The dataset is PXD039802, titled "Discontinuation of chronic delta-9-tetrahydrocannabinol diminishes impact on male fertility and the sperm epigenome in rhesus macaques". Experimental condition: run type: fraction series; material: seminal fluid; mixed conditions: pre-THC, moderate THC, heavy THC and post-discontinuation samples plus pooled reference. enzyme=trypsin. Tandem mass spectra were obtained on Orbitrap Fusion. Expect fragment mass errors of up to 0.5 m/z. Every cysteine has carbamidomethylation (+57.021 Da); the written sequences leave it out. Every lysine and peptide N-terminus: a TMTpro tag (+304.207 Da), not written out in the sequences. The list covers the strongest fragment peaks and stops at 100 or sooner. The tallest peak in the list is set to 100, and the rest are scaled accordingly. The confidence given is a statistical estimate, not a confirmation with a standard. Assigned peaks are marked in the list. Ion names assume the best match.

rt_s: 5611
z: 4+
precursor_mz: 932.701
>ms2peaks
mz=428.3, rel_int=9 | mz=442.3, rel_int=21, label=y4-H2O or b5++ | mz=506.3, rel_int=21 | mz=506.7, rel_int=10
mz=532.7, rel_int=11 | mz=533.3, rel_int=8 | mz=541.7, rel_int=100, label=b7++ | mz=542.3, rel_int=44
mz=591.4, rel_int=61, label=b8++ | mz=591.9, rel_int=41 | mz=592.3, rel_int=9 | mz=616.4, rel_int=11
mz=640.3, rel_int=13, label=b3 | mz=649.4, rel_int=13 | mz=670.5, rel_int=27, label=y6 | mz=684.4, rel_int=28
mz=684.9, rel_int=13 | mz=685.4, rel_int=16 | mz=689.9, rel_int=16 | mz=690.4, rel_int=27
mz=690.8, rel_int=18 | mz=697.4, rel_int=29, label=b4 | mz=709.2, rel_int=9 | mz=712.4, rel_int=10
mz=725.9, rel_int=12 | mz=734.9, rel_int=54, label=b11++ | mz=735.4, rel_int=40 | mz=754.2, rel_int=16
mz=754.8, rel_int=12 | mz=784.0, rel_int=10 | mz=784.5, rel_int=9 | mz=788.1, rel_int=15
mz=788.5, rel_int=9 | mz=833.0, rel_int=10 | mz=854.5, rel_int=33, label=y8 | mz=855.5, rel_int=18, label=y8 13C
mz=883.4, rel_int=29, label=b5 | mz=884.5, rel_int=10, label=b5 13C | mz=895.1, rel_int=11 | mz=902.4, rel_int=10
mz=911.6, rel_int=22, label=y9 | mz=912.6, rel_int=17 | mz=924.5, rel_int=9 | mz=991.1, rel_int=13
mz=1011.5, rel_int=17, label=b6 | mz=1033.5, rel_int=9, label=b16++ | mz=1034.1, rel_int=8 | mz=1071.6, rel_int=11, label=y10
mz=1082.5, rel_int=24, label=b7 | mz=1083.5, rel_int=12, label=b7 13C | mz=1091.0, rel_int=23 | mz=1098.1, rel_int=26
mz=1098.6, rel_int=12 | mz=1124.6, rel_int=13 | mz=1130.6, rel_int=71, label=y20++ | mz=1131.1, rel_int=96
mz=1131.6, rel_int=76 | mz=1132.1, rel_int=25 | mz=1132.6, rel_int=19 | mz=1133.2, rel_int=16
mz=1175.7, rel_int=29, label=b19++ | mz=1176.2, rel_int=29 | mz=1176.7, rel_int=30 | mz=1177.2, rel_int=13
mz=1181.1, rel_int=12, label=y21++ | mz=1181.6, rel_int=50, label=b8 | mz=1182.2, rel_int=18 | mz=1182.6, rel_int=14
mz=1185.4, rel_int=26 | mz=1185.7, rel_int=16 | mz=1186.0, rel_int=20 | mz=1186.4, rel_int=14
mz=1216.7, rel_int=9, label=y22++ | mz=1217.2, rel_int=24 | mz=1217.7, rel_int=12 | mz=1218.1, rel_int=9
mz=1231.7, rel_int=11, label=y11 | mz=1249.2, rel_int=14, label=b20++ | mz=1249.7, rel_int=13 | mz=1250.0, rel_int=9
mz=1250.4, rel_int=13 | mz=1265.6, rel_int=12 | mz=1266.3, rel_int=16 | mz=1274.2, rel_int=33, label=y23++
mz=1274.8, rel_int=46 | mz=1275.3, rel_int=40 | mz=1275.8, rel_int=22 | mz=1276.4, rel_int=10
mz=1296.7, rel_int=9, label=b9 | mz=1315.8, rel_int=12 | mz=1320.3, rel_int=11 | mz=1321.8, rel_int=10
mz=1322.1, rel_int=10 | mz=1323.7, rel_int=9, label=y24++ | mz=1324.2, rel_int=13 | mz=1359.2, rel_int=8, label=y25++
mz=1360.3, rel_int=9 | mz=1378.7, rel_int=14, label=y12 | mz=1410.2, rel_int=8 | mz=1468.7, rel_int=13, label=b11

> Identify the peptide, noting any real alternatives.
- GYDGWQAVDATPQERSQGVFCCGPSPLTAIR	99%